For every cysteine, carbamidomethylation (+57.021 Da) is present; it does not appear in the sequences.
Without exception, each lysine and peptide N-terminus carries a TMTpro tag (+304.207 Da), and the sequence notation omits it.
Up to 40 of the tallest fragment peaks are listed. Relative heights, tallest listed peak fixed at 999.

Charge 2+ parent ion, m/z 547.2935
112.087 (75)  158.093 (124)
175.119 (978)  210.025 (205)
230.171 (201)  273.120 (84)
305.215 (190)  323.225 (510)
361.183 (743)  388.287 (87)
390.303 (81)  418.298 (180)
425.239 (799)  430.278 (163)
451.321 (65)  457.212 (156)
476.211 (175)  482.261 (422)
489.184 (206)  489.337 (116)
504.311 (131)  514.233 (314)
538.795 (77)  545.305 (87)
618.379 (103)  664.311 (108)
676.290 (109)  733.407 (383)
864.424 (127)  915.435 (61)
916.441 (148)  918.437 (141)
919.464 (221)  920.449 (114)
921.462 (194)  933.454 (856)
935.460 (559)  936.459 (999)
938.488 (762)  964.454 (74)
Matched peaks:
y1 +R: 175.119
y4 +LAA: 430.278
y5 +D: 545.305
b3 +EDD: 664.311
b6 +LAA: 919.464
y1-17: 158.093
immonium R-17: 112.087
intact tag: 305.215
Best match: EDDLAAR
Match probability: 90%
PTMs: only the fixed ones
Explained intensity: 17%
Backbone bonds with an ion: 3 of 6
From protein: Protein SERAC1 (Serac1, Q3U213)
Location: 142-148
Order not fixed by the main ion series: E1-D2, L4-A6

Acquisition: Sample origin: Mus musculus. Conditions of this sample: material: heart. Protein cleavage by trypsin. Acquired on Orbitrap Fusion Lumos with HCD.